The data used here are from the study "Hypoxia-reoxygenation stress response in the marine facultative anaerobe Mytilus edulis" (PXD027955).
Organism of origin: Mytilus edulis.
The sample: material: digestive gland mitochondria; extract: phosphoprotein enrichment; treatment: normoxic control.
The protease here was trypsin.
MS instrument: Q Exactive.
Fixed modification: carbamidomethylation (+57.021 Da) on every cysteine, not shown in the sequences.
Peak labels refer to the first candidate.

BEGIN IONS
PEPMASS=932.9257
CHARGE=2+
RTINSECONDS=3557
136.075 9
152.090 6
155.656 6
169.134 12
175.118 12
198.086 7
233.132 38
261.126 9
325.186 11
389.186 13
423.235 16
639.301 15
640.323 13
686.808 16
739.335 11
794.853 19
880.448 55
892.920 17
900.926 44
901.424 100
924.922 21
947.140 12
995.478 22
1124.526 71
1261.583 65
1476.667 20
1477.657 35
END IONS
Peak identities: y1 +R = 175.12, y3 +FT = 423.24, y5 +SE = 639.30, y7 +LQ = 880.45, y8 +D = 995.48, y9 +E = 1124.53, y10 +H = 1261.58, y12 +SQ = 1476.67, b2 +M[Oxidation]I = 261.13, b3 +Q = 389.19, y11-NH3(2+) = 686.81, b3-CH4SO = 325.19, a2 = 233.13, prec-CH4SO(2+) = 900.93
Top hit: M[Oxidation]IQSQHEDLQSEFTR
Confidence: firm
Modified residues: oxidation on M1
Elemental formula: C77H121N23O29S
Monoisotopic mass: 1863.8421 Da
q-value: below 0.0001
Observed mass: 1863.837 Da
Stretches of unproven order: M1-I2, S4-Q5, L9-Q10, S11-E12, F13-T14